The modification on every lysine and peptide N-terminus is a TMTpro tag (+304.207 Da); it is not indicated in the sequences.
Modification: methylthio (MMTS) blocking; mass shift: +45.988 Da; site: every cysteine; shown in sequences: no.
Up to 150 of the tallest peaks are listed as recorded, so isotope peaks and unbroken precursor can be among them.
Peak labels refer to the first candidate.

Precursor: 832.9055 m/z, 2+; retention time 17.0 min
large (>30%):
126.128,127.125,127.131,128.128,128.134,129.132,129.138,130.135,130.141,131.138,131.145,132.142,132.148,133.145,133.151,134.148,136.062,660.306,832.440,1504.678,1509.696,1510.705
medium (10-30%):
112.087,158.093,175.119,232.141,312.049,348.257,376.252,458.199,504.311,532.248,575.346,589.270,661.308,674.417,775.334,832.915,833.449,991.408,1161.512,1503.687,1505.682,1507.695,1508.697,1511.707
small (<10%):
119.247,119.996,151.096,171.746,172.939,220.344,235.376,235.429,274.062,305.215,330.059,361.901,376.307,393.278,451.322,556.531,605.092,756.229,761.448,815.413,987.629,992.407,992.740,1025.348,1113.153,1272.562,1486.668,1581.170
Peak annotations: 112.087 (imm. R-NH3), 126.128 (reporter), 127.125 (reporter), 127.131 (reporter), 128.128 (reporter), 128.134 (reporter), 129.132 (reporter), 129.138 (reporter), 130.135 (reporter), 130.141 (reporter), 131.138 (reporter), 131.145 (reporter), 132.142 (reporter), 132.148 (reporter), 133.145 (reporter), 133.151 (reporter), 134.148 (reporter), 158.093 (y1-NH3), 175.119 (y1), 232.141 (y2), 305.215 (cleaved tag), 348.257 (a1), 376.252 (b1), 458.199 (y4-NH3), 504.311 (b2), 532.248 (y5), 575.346 (b3), 589.270 (y6), 660.306 (y7), 661.308 (y7 M+1), 674.417 (b4), 761.448 (b5), 775.334 (y8), 832.915 (precursor++), 991.408 (y10), 992.407 (y10 M+1), 1161.512 (y12)
Ranked matches: {"AQAVSEDAGGNEGR": 0.99}
Molecular formula: C60[13C]7H110N20[15N]2O27
Mass error: -7.3 ppm
Cleavages seen: 11 of 13
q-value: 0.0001
Taxon: Homo sapiens
Order not shown by the fragments: G10-E12

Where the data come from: Organism of origin: Homo sapiens. Experimental condition: strain: LNCaP; material: nuclear lysate. The protein sample was treated with trypsin for digestion. The mass spectrometer used was Orbitrap Exploris 480, with HCD as the fragmentation method.